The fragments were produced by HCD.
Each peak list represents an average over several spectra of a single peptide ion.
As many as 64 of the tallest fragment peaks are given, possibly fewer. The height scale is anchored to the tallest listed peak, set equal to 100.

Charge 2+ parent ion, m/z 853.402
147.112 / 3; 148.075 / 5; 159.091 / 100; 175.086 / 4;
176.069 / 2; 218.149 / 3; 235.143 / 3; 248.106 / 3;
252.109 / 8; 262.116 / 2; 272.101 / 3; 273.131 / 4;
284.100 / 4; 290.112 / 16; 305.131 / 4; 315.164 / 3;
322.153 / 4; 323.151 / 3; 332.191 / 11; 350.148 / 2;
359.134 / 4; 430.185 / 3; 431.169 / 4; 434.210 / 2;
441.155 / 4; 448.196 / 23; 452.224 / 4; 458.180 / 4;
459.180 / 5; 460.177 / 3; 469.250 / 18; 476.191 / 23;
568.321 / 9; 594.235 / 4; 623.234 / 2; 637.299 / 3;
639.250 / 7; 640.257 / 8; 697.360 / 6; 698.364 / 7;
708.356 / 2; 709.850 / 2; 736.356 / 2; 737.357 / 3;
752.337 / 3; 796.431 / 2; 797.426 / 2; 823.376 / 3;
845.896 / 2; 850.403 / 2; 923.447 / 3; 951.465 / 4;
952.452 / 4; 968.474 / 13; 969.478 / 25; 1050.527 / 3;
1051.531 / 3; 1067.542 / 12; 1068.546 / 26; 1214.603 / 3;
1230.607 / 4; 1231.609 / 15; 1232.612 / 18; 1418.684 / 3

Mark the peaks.
y1 +K = 147.112 | y2 +A = 218.149 | y3 +N = 332.191 | y4 +H = 469.250 | y5 +V = 568.321 | y6 +E = 697.360 | y7 +V = 796.431 | y9 +DG = 968.474 | y10 +V = 1067.542 | y11 +Y = 1230.607 | b2 +F[Formyl]N = 290.112 | b3 +W = 476.191 | b4 +Y = 639.250 | y3-NH3 = 315.164 | y4-NH3 = 452.224 | b2-H2O = 272.101 | b3-H2O = 458.180 | a1 = 148.075 | a2 = 262.116 | a3 = 448.196 | int. HN = 252.109 | int. WY-CO = 322.153 | int. HNA = 323.151 | int. WY = 350.148 | Imm-W = 159.091 | y7 M+1 = 797.426

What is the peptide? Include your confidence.
F[Formyl]NWYVDGVEVHNAK
Conf.: high, 99%
Could also be: none in contention